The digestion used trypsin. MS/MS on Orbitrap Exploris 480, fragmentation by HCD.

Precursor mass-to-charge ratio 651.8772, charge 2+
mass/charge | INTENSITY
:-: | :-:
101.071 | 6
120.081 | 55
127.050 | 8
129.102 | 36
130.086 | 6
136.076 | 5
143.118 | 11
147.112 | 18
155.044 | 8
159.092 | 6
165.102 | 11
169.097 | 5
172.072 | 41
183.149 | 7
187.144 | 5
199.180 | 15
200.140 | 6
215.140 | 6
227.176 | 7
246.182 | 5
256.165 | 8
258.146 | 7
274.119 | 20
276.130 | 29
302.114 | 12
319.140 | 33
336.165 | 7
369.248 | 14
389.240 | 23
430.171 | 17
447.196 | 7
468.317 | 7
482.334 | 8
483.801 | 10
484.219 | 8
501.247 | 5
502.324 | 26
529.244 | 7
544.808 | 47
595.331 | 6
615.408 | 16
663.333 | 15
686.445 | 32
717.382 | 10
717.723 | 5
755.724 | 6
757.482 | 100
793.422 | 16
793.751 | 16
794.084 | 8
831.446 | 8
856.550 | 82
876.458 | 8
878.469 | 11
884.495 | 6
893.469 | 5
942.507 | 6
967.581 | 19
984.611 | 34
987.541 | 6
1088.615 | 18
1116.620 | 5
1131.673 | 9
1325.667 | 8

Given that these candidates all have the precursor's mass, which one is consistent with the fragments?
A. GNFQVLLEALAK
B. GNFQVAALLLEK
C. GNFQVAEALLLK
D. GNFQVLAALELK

Option B, GNFQVAALLLEK. Series b and y, matched ions: 8 for A, 12 for B, 9 for C and 10 for D.

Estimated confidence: near certain, 99%
Labelled peaks:
101.071 Imm-Q
120.081 Imm-F
129.102 y1-H2O
130.086 y1-NH3
147.112 y1
155.044 b2-NH3
172.072 b2
199.180 internal LL-CO
227.176 internal LL
256.165 internal AAL
258.146 y2-H2O
302.114 b3-NH3
319.140 b3
369.248 internal AALL
389.240 y3
430.171 b4-NH3
447.196 b4
483.801 y9-H2O(2+)
502.324 y4
529.244 b5-NH3
615.408 y5
686.445 y6
757.482 y7
856.550 y8
967.581 y9-NH3
984.611 y9
1131.673 y10